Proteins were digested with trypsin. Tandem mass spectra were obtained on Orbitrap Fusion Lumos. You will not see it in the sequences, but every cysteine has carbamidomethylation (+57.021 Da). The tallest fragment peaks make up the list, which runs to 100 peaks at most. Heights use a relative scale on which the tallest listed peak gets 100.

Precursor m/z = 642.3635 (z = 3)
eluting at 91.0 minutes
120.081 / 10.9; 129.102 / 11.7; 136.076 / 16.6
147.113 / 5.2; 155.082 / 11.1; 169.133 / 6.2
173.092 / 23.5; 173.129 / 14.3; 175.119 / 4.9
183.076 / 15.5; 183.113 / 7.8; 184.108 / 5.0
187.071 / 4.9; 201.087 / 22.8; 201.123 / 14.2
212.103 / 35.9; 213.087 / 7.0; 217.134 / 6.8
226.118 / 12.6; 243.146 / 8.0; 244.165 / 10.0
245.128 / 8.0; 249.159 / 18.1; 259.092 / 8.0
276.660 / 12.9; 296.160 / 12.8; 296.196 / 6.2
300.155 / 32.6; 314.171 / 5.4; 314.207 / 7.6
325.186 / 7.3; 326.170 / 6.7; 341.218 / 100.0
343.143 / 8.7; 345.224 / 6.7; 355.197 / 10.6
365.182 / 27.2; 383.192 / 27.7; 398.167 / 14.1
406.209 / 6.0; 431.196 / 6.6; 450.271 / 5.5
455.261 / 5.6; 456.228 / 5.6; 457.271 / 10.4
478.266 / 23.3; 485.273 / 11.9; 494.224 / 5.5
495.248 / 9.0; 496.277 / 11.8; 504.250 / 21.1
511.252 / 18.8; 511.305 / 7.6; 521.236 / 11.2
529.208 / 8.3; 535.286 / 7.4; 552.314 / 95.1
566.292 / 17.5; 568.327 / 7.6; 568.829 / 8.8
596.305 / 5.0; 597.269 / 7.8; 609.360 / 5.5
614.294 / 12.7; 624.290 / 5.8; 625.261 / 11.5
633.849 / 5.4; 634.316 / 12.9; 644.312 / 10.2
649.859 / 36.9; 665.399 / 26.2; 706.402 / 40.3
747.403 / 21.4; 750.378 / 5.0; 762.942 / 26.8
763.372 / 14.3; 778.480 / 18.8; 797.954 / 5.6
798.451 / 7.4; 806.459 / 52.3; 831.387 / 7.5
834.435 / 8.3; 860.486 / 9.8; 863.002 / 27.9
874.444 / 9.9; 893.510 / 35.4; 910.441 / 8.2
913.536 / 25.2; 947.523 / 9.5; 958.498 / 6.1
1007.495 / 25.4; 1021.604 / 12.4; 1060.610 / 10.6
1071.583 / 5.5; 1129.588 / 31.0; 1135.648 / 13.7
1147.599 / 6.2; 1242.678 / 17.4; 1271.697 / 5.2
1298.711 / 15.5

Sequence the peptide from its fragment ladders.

The precursor ion (m/z 642.3635, charge 3+) has a neutral mass of 1924.069 Da.

y series, read from the C-terminus, starting from water plus a proton (19.018):
y1 147.113: +128.095 = K
y2 244.165: +97.052 = P
y3 341.218: +97.053 = P
y4 455.261: +114.043 = N
y5 552.314: +97.053 = P
y6 665.399: +113.085 = L/I
y7 778.480: +113.081 = L/I
y8 893.510: +115.030 = D
y9 1021.604: +128.094 = K
y10 1135.648: +114.044 = N
y11 1298.711: +163.063 = Y
Step from the last y ion to MH+: 626.36 = a gap (residues unknown)

Take a proton (1.007) as the start and read the b series from the N-terminus:
b2 201.087: +200.080 = a gap (could be A + E, in either order)
b3 314.171: +113.084 = L/I
b? 1147.599: +833.428 = a gap (residues unknown)

The complement of y 1298.711 lies 313.20 from b 314.171: a gap (residues unknown)

That gives {200.080}L{313.20}YNKDLLPNPPK; these steps do not settle the rest. L = Leu or Ile.

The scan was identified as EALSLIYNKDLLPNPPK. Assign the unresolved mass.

200.080 = EA (calculated 200.080)
313.20 = SLI (calculated 313.200)
Whole peptide: calculated 1924.067 Da, measured 1924.069.

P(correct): 99%
Assigned peaks: 341.22 -> y(3), 552.31 -> y(5), 806.46 -> y(14)(2+), 706.40 -> y(12)(2+), 649.86 -> y(11)(2+), 212.10 -> internal-PN, 893.51 -> y(8), 1129.59 -> b(10)-H2O, 863.00 -> y(15)(2+), 383.19 -> b(4)-H2O, 762.94 -> y(13)(2+), 665.40 -> y(6), 173.09 -> a(2), 201.09 -> b(2), 778.48 -> y(7), 1242.68 -> b(11)-H2O, 136.08 -> immonium Y, 1298.71 -> y(11), 183.08 -> b(2)-H2O, 173.13 -> internal-LS-CO, 201.12 -> internal-LS, 1135.65 -> y(10), 276.66 -> y(5)(2+), 296.16 -> b(3)-H2O, 1021.60 -> y(9), 496.28 -> b(5)-H2O, 129.10 -> y(1)-H2O, 521.24 -> internal-YNKD, 244.17 -> y(2), 568.83 -> y(10)(2+) 13C, 243.15 -> internal-NK, 183.11 -> internal-LS-H2O, 511.31 -> y(9)(2+), 568.33 -> y(10)(2+), 314.21 -> internal-LSL, 535.29 -> y(5)-NH3, 325.19 -> internal-LPN, 296.20 -> internal-LSL-H2O, 1147.60 -> b(10), 406.21 -> internal-YNK, 455.26 -> y(4), 609.36 -> b(6)-H2O, 314.17 -> b(3), 147.11 -> y(1), 184.11 -> internal-PN-CO